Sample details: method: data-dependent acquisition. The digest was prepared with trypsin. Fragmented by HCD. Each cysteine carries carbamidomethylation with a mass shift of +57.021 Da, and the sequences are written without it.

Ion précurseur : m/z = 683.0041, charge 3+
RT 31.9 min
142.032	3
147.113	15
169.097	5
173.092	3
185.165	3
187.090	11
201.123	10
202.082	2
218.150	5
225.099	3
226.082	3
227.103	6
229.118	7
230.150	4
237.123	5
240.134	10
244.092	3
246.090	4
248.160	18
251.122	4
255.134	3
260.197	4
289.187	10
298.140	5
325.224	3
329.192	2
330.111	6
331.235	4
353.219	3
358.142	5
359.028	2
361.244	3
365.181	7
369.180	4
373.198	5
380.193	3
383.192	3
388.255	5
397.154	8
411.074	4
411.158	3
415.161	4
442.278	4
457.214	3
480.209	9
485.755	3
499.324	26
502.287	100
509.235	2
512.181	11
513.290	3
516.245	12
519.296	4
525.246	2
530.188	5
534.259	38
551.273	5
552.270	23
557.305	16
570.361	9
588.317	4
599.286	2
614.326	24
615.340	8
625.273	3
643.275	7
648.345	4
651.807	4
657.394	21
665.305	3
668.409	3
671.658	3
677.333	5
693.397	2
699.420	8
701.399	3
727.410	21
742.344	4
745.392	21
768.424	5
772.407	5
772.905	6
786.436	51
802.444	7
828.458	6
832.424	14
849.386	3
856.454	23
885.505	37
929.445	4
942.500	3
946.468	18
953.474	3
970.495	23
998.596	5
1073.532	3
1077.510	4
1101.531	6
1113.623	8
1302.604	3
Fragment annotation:
147.11 → y1
218.15 → y2
289.19 → y3
388.26 → y4
519.30 → y5
648.35 → y6
745.39 → y7
373.20 → y7 2+
832.42 → y8
946.47 → y9
1077.51 → y10
329.19 → b3
442.28 → b4
557.31 → b5
614.33 → b6
727.41 → b7
856.45 → b8
970.50 → b9
485.76 → b9 2+
1101.53 → b10
551.27 → b10 2+
1302.60 → b12
651.81 → b12 2+
201.12 → y2-NH3
929.45 → y9-NH3
953.47 → b9-NH3
599.29 → b11-H2O 2+
828.46 → a8
942.50 → a9
677.33 → precursor-NH3 3+
358.14 → int(PEM)
457.21 → int(PEMV)
Possible identities:
* RATIDGLENMNSPEMVAAK	99%
Modified residues: none | Chemical formula: C84H143N25O30S2 | Calculated monoisotopic mass: 2045.9874 Da | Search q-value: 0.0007